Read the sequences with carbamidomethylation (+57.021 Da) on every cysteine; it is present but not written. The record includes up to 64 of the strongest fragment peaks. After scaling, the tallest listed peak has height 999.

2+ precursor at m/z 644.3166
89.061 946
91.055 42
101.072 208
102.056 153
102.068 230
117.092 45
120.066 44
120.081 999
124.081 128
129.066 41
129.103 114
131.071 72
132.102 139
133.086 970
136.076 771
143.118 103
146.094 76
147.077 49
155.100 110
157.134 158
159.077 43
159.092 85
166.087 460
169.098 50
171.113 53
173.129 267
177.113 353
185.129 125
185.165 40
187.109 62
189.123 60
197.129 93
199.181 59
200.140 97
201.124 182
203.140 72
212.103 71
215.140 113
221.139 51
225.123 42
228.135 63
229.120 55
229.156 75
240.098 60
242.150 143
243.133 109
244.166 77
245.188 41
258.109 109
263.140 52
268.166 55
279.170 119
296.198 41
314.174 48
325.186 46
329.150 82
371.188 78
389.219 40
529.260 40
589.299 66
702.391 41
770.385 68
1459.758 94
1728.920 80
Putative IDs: {"ALEQFLQEYF": "80%"}
Interpreted peaks: 101.07 is immonium Q | 102.06 is immonium E | 120.08 is immonium F | 136.08 is immonium Y | 157.13 is a2 | 166.09 is y1 | 185.13 is b2 | 314.17 is b3 | 329.15 is y2 | 389.22 is internal QFL | 589.30 is b5 | 702.39 is b6

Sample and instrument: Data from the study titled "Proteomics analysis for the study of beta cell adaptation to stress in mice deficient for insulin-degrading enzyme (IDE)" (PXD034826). The analysed material came from Mus musculus. Islets (~100 per mouse) lysed in RIPA, ethanol-precipitated, reduced/alkylated (TCEP/CAA), trypsin digested; nanoLC on 50 cm C18 column, 180 min gradient, Q Exactive Plus, top-10 data-dependent HCD, triplicate injections. Sample conditions: strain: NOD; material: pancreatic islets. Enzymatic digestion was performed using trypsin. The software merged each recognised isotope cluster into one peak at charge 1.